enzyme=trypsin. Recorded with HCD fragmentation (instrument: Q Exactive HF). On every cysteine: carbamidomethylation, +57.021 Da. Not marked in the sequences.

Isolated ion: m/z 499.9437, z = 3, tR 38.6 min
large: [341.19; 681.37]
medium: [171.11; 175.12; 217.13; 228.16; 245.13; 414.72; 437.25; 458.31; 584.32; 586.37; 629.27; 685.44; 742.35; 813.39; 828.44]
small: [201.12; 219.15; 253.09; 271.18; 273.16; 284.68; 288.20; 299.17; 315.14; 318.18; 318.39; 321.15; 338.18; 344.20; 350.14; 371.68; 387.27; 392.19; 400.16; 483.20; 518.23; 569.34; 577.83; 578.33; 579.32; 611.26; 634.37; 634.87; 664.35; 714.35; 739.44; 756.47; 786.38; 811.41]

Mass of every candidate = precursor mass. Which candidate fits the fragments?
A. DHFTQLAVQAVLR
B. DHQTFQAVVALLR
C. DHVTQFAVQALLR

Result: A, DHFTQLAVQAVLR. Per candidate, the matched b and y ions number 14 for A, 5 for B and 3 for C.

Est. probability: 99%
Matched peaks:
mz,ion
586.37,y5
629.27,b5
685.44,y6
458.31,y4
742.35,b6
813.39,b7
175.12,y1
756.47,y7
569.34,y5-NH3
387.27,y3
611.26,b5-H2O
288.20,y2
400.16,b3
253.09,b2
483.20,b4-H2O
371.68,b6^2+
299.17,internal-AVQ
271.18,y2-NH3
315.14,b5^2+
739.44,y7-NH3
714.35,a6